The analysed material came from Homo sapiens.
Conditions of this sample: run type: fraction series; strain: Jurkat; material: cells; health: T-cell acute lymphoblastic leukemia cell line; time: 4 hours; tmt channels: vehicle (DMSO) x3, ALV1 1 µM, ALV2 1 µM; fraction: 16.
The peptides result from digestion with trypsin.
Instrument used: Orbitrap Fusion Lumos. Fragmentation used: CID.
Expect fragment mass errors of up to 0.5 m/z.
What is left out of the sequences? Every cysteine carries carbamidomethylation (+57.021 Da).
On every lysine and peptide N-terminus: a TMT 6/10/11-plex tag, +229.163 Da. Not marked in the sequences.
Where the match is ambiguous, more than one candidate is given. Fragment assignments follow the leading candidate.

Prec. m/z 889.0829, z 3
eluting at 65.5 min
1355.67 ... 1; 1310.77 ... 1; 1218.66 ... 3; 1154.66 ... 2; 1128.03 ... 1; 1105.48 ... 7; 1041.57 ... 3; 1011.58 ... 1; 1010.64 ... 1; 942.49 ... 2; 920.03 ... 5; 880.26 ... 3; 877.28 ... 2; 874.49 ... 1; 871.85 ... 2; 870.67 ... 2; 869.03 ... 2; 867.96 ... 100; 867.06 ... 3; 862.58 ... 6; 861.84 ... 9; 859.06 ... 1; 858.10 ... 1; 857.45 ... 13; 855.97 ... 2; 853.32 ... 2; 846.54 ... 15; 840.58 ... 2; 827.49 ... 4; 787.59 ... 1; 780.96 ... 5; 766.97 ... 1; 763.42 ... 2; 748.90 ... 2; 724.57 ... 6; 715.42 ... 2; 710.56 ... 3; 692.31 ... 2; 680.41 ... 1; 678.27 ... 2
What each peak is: 678.27 -> y11^2, 715.42 -> b13-H2O^2, 724.57 -> b13^2, 780.96 -> b14^2, 827.49 -> y7, 862.58 -> b15^2, 920.03 -> b16^2, 1105.48 -> y9, 1218.66 -> y10
Putative peptide: TATVGGAMM(ox)GSTHIYDM(ox)STVMSR
How sure: 0.50
Runners-up: TATVGGAM(ox)MGSTHIYDM(ox)STVMSR - 0.15; TATVGGAMM(ox)GSTHIYDMSTVM(ox)SR - 0.15; TATVGGAM(ox)MGSTHIYDMSTVM(ox)SR - 0.05
Protein's organism: Homo sapiens
Precursor neutral mass: 2664.227 Da